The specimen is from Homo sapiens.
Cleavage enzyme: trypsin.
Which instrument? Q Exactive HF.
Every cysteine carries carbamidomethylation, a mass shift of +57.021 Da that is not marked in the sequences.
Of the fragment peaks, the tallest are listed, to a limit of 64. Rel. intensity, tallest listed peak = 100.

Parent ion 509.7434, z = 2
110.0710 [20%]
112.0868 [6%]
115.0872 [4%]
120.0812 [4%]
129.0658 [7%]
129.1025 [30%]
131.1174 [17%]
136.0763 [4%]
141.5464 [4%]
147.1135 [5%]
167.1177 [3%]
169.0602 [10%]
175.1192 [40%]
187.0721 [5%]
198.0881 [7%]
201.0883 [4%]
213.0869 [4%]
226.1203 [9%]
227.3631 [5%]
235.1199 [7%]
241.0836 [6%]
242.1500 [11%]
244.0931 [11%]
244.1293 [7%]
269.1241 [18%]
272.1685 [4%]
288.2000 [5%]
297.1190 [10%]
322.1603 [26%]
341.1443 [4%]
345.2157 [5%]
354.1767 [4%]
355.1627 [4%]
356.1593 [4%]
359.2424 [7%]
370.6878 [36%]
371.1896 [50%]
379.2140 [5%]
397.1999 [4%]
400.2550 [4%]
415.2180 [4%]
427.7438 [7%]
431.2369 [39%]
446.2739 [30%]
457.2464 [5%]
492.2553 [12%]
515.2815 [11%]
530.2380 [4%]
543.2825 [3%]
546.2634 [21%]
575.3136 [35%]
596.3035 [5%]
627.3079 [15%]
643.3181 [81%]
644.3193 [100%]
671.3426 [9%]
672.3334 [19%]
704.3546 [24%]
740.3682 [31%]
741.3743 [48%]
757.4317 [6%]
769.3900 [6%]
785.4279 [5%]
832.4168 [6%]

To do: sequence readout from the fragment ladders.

Precursor m/z = 509.7434, charge = 2+, neutral mass = 1017.472 Da.

y ions: C-terminus first, starting mass water plus a proton (19.018):
y1 175.1192: +156.1014 = R
y2 288.2000: +113.0808 = L/I
y3 359.2424: +71.0424 = A
y4 446.2739: +87.0315 = S
y5 575.3136: +129.0397 = E
y6 704.3546: +129.0410 = E
y 832.4168: +128.0622 = a gap that may be Q, or A + G (this step gives no order)
Going from the last y ion to the whole peptide (MH+): 186.06 = a gap that may be W, or A + D, or E + G (this step gives no order)

Start at 1.007 (a proton) and follow the b series from the N-terminus:
b 187.0721: +186.0648 = a gap that may be W, or A + D, or E + G (this step gives no order)
b 244.0931: +57.0210 = G

Between the cleavages of b 244.0931 and y 704.3546, by the precursor mass: 71.04 = A

So far the sequence reads [186.0648]GAEESALR, with masses in place of the unread parts. L stands for leucine or isoleucine, which have the same mass.

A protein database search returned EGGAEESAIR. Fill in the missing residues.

EG accounts for the 186.0648 gap (calc. 186.064).
The whole peptide comes to 1017.473 Da, against 1017.472 measured.

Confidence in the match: secure
Peak labels: 112.0868 is Imm-R-NH3, 169.0602 is b2-H2O+, 175.1192 is y1+, 187.0721 is b2+, 244.0931 is b3+, 288.2000 is y2+, 297.1190 is b4-H2O+, 359.2424 is y3+, 446.2739 is y4+, 575.3136 is y5+, 704.3546 is y6+, 832.4168 is y8+